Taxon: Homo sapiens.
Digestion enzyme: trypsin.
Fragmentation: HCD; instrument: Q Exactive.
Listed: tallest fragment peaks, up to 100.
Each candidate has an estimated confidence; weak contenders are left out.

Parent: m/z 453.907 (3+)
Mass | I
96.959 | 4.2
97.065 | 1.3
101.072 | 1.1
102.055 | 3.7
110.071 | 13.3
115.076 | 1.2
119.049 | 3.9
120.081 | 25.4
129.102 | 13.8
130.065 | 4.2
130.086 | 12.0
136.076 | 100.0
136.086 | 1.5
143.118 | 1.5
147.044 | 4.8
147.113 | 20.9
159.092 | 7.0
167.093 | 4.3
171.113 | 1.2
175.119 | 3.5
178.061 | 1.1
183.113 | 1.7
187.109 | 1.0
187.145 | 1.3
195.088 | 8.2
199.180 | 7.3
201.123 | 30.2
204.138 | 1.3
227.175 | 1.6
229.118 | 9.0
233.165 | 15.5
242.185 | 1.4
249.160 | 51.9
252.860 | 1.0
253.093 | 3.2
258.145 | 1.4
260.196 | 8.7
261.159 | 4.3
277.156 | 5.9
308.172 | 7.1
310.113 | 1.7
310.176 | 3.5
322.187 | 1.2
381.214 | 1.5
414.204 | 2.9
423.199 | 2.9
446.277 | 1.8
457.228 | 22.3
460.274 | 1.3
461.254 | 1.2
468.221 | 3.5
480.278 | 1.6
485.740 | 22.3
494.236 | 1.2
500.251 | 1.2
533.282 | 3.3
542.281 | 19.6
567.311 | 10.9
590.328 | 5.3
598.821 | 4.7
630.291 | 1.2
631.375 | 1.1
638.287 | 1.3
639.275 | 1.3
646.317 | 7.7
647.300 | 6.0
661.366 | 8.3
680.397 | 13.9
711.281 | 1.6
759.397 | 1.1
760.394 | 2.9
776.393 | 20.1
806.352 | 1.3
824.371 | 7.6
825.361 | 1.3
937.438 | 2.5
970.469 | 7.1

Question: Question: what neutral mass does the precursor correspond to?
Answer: Evaluating 3 × (m/z − 1.00728) gives 1358.699 Da.

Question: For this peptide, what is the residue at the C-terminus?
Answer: Lysine, K.

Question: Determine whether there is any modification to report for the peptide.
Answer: No, none to report.

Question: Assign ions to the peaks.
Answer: {"immonium H": 110.07, "y1-18": 129.10, "y1-17": 130.09, "immonium Y": 136.08, "internal IG-28": 143.12, "y1": 147.11, "immonium W": 159.09, "internal GH-28": 167.09, "internal IG": 171.11, "internal GH": 195.09, "internal II-28": 199.18, "internal II": 227.18, "y2-18": 242.19, "a2": 249.16, "internal HD": 253.09, "y2": 260.20, "b2": 277.16, "internal IGH": 308.17, "internal GHD": 310.11, "b8^2+": 414.20, "internal IGHD": 423.20, "y3": 446.28, "y8^2+": 457.23, "y9^2+": 485.74, "y10-18^2+": 533.28, "y10^2+": 542.28, "y5": 590.33, "y11^2+": 598.82, "y6": 661.37, "y7": 776.39, "y9": 970.47}

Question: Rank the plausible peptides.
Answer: YIIGHDAGSWLK, 0.99

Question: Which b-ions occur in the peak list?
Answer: b2 and b8.

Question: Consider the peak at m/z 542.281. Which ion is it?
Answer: You are looking at y10^2+ at m/z 542.281, which corresponds to the last 10 residues (IGHDAGSWLK), charge 2+.

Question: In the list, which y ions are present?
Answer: y1, y2, y3, y5, y6, y7, y8, y9, y10 and y11.